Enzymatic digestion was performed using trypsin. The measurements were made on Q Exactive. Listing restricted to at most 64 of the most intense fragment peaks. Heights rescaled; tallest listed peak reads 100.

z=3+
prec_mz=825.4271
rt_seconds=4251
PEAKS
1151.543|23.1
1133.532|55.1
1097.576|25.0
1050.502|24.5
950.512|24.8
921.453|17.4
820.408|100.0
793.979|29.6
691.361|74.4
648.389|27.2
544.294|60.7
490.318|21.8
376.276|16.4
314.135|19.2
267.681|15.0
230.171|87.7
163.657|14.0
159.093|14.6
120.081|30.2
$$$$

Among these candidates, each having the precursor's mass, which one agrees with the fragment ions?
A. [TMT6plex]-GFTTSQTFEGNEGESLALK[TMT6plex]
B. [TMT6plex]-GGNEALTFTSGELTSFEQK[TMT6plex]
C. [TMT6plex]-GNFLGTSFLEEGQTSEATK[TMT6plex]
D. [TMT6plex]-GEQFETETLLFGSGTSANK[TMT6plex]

[TMT6plex]-GEQFETETLLFGSGTSANK[TMT6plex], option D.

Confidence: near certain, 99%
Identified fragments:
376.28	y1
490.32	y2
648.39	y4
950.51	y8
1097.58	y9
544.29	b3
691.36	b4
820.41	b5
921.45	b6
1050.50	b7
1151.54	b8
1133.53	b8-H2O
120.08	immonium F
230.17	cleaved tag